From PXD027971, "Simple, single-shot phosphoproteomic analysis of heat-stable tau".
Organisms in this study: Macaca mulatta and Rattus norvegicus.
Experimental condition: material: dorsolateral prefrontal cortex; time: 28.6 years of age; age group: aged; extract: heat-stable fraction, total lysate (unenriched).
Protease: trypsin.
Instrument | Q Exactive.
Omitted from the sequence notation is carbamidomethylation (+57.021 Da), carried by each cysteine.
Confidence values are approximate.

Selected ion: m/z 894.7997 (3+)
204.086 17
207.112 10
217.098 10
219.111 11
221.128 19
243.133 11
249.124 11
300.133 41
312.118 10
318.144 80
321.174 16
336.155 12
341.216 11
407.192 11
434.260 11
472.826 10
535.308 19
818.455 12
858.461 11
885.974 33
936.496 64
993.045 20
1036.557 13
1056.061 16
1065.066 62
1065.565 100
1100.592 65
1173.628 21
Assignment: FSTFAGSITGPLYTHRQPSVTISSK, probability 90%
Precursor mass error: -1.5 ppm | Explained intensity: 82% | Backbone bonds with an ion: 11 of 24 | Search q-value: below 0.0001 | Neutral mass: 2681.377 Da | Residues the ladder does not order: F1-T3, G10-Q17, P18-V20, S23-K25
Peak annotations: 207.112 -> a2; 217.098 -> b2-H2O; 219.111 -> int(FA); 221.128 -> int(TF-CO); 249.124 -> int(TF); 318.144 -> b3-H2O; 321.174 -> y3; 336.155 -> b3; 407.192 -> int(STFA); 434.260 -> y4; 535.308 -> y5; 818.455 -> y8; 885.974 -> y16++; 936.496 -> y17++; 993.045 -> y18++; 1036.557 -> y19++; 1056.061 -> y20-H2O++; 1065.066 -> y20++; 1065.565 -> y20++ iso1; 1100.592 -> y21++